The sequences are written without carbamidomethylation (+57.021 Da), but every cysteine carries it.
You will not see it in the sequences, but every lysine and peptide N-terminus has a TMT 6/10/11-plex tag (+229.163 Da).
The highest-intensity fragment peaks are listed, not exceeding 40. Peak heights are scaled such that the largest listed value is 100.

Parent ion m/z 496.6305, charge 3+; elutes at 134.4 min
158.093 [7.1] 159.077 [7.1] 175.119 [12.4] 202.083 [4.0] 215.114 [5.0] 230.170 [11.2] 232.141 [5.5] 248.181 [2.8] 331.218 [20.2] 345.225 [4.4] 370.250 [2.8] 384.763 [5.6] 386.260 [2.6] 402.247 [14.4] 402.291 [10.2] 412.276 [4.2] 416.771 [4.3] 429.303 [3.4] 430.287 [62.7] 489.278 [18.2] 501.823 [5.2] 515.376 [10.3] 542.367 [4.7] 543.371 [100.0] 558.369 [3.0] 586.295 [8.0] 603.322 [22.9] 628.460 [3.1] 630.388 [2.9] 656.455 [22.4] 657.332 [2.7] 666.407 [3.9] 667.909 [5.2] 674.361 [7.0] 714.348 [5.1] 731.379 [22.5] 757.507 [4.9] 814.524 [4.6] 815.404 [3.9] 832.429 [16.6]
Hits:
1) TVLITGANSGLGR, probability 0.99
Mods: only the fixed ones | Formula: C61[13C]4H115N18[15N]O20 | Monoisotopic mass: 1486.8670 Da | Precursor mass error: +1.8 ppm | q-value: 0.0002 | Protein: Retinol dehydrogenase 14 (RDH14, Q9HBH5) | Species: Homo sapiens
Interpreted peaks:
m/z 158.093: y1-17
m/z 159.077: int. TG
m/z 175.119: y1
m/z 202.083: int. NS
m/z 215.114: y2-17
m/z 230.170: intact tag
m/z 232.141: y2
m/z 331.218: b1
m/z 345.225: y3
m/z 402.247: y4
m/z 402.291: a2
m/z 412.276: b2-18
m/z 430.287: b2
m/z 489.278: y5
m/z 515.376: a3
m/z 543.371: b3
m/z 586.295: y6-17
m/z 603.322: y6
m/z 628.460: a4
m/z 656.455: b4
m/z 657.332: y7-17
m/z 674.361: y7
m/z 714.348: y8-17
m/z 731.379: y8
m/z 757.507: b5
m/z 814.524: b6
m/z 815.404: y9-17
m/z 832.429: y9

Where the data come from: The sample is from Homo sapiens. The sample: material: lung tissue; clinical group: never-smoker lung adenocarcinoma without EGFR or ALK alteration; extract: tryptic peptides, high-pH reversed-phase fraction, global proteome; fraction: 19. The peptides result from digestion with trypsin. Fragment spectra were generated by HCD and measured on Q Exactive.